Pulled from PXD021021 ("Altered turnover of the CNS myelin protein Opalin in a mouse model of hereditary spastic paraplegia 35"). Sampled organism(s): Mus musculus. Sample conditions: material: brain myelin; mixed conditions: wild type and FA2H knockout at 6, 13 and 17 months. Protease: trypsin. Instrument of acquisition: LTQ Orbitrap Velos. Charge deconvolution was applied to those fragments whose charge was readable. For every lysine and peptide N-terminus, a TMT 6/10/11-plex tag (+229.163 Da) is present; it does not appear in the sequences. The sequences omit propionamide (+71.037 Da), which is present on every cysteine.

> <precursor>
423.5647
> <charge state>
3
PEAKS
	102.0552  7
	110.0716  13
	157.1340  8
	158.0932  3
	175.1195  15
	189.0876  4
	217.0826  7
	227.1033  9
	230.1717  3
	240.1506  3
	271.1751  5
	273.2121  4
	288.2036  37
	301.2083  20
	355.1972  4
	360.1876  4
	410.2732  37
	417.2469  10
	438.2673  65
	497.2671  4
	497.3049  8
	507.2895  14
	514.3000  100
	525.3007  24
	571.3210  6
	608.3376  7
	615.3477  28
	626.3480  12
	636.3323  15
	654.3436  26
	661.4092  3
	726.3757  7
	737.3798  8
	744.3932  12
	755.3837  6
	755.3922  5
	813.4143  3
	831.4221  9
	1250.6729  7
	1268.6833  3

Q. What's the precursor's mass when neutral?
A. (m/z − 1.00728) × 3 = 1267.672 Da.

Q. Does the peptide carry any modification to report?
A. No modifications to list.

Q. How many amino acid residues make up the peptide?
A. Peptide length = 9 residues.

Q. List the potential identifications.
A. AHSETPEIR (confidence 0.99)

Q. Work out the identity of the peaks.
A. imm. E 102.0552, imm. H 110.0716, y1-NH3 158.0932, y1 175.1195, int(SE-CO) 189.0876, int(SE) 217.0826, int(PE) 227.1033, tag ion 230.1717, y2-NH3 271.1751, a1 273.2121, y2 288.2036, b1 301.2083, a2 410.2732, y3 417.2469, b2 438.2673, a3 497.3049, b3-H2O 507.2895, y4 514.3000, b3 525.3007, y5 615.3477, a4 626.3480, b4-H2O 636.3323, b4 654.3436, y6-H2O 726.3757, b5-H2O 737.3798, y6 744.3932, b5 755.3922, y7-H2O 813.4143, y7 831.4221, p 1268.6833